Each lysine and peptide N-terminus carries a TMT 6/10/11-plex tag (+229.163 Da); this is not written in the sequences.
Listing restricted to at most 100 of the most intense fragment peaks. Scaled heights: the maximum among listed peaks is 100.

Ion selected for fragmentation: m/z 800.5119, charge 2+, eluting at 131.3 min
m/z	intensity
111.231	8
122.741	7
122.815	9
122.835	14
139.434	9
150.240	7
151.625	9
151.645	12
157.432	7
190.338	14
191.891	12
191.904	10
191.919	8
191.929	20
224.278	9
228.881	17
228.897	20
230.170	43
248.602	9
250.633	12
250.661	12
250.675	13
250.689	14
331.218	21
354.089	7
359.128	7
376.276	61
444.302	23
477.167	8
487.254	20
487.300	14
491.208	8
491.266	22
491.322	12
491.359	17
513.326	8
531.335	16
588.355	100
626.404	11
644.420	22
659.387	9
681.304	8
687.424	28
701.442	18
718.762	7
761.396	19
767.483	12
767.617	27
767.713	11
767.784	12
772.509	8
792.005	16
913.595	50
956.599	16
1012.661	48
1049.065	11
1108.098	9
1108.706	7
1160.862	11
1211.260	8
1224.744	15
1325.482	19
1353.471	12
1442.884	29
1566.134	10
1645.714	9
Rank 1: TLSLGVIVPDK
Match probability: 99%
Mods: only the fixed ones
Matched intensity: 45%
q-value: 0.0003
Observed mass: 1599.009 Da
Marked peaks: 230.17 = intact tag, 331.22 = b1, 376.28 = y1, 444.30 = b2, 513.33 = b3-H2O, 531.34 = b3, 588.36 = y3, 626.40 = b4-H2O, 644.42 = b4, 687.42 = y4, 701.44 = b5, 792.01 = precursor-NH3^2, 913.60 = b7, 956.60 = y7, 1012.66 = b8, 1224.74 = b10

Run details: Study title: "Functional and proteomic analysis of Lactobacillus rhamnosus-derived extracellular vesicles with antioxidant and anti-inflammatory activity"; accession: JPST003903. The sample material stems from Lacticaseibacillus rhamnosus. Sample conditions: strain: BS-Pro-8 (KCTC 15876BP); material: bacterial vesicles (extracellular vesicles and cell-derived vesicles, pooled); method: TMT 6-plex, nano-LC C18, Orbitrap Exploris 480; tmt channels: extracellular vesicles and cell-derived vesicles. Digested with trypsin. The experiment used HCD for fragmentation.